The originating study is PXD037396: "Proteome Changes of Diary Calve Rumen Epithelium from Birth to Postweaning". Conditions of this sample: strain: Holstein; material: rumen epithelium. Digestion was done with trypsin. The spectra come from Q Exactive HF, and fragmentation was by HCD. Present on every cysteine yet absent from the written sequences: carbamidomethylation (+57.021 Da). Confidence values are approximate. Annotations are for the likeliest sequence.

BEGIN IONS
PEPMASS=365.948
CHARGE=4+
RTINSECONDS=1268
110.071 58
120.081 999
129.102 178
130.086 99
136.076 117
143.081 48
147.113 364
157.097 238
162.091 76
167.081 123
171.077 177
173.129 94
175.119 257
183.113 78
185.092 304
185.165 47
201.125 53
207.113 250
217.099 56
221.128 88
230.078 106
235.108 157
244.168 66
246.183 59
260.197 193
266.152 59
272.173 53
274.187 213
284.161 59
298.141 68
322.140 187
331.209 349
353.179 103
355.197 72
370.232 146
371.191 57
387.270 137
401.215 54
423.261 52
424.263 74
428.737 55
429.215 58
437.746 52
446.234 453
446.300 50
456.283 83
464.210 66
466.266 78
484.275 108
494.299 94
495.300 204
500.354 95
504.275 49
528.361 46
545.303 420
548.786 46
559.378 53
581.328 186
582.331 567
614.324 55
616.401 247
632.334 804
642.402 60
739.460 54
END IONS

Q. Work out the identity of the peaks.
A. 120.081 is Imm-F, 175.119 is y1, 207.113 is a2, 217.099 is b2-H2O, 235.108 is b2, 272.173 is y2, 370.232 is y6 2+, 528.361 is y4, 548.786 is y9-NH3 2+, 642.402 is y5, 739.460 is y6

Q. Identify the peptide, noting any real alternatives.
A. FSLQDMPNKKPR (0.99)

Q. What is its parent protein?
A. UDP-glucose 6-dehydrogenase (UGDH, P12378), residues 482 to 493.

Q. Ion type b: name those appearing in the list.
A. b2.

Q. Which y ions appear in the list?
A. y1, y2, y4, y5 and y6.